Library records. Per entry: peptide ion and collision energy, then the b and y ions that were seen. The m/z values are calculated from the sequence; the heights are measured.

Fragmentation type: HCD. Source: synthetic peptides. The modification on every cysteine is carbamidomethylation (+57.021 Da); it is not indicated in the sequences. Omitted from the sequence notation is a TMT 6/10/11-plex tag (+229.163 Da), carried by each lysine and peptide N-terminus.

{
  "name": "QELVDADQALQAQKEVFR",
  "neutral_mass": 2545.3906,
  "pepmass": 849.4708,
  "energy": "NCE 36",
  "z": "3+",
  "Mz": [120.081, 175.119, 322.187, 358.229, 421.256, 454.282, 487.271, 518.311, 550.298, 553.830, 600.355, 617.859, 699.424, 709.919, 773.949, 814.451, 831.462, 866.981, 885.488, 907.556, 924.494, 974.029, 999.057, 1000.515, 1030.571, 1035.615, 1063.578, 1095.092, 1106.652, 1113.113, 1128.573, 1186.647, 1199.611, 1234.711, 1312.695, 1347.795, 1418.832],
  "abundance": [18, 79, 10, 40, 22, 5, 57, 11, 14, 4, 62, 21, 67, 24, 85, 100, 24, 61, 32, 15, 19, 19, 8, 85, 30, 17, 24, 23, 42, 10, 24, 51, 30, 39, 13, 20, 17],
  "label": ["immonium F", "y1", "y2", "b1", "y3", "y5++", "b2", "y6++", "y4", "y7++", "b3", "y8++", "b4", "y10++", "y11++", "b5", "y12++", "y13++", "b6", "y5", "y14++", "y15++", "b14++", "b7", "y16++", "y6", "b15++", "y17++", "y7", "b16++", "b8", "b17++", "b9", "y8", "b10", "y9", "y10"]
}

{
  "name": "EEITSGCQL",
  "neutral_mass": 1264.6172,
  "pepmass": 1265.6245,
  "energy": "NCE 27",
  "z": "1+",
  "Mz": [359.213, 488.255, 601.339, 665.292, 702.387, 789.419, 846.441, 1006.471, 1134.530],
  "abundance": [25, 80, 95, 14, 100, 80, 42, 62, 82],
  "label": ["b1", "b2", "b3", "y6", "b4", "b5", "b6", "b7", "b8"]
}

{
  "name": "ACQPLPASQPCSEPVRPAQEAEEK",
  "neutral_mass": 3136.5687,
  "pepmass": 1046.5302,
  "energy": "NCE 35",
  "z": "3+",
  "Mz": [301.207, 376.276, 461.238, 505.318, 589.297, 634.361, 643.849, 686.349, 705.398, 741.909, 799.433, 806.431, 834.441, 849.947, 896.486, 929.962, 962.499, 967.523, 978.488, 1004.501, 1033.536, 1042.518, 1054.555, 1086.034, 1121.552, 1130.589, 1152.575, 1170.079, 1182.614, 1217.096, 1226.621, 1252.615, 1275.147, 1286.690, 1317.136, 1381.657, 1419.192, 1526.729, 1655.772, 1698.886, 1858.917, 1955.969],
  "abundance": [34, 34, 50, 22, 100, 6, 3, 19, 17, 31, 71, 2, 6, 3, 2, 3, 4, 13, 34, 4, 3, 5, 11, 8, 7, 35, 2, 69, 20, 3, 7, 3, 37, 2, 4, 3, 4, 2, 5, 2, 2, 14],
  "label": ["b1", "y1", "b2", "y2", "b3", "y3", "y9++", "b4", "y4", "y11++", "b5", "y12++", "y5", "y13++", "b6", "y14++", "y6", "b7", "y15++", "b16++", "y7", "y16++", "b8", "y17++", "y18++", "y8", "b19++", "y19++", "b9", "b20++", "y20++", "b21++", "y21++", "y9", "b22++", "b23++", "y23++", "b12", "b13", "y13", "y14", "y15"]
}

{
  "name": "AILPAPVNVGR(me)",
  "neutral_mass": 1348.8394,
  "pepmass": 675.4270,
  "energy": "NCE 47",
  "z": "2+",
  "Mz": [189.135, 246.156, 301.207, 328.198, 345.224, 414.291, 459.267, 527.375, 558.336, 655.389, 695.465, 726.426, 823.478, 936.562, 1049.647],
  "abundance": [23, 4, 100, 2, 3, 52, 3, 31, 1, 5, 19, 2, 12, 2, 2],
  "label": ["y1", "y2", "b1", "y6++", "y3", "b2", "y4", "b3", "y5", "y6", "b5", "y7", "y8", "y9", "y10"]
}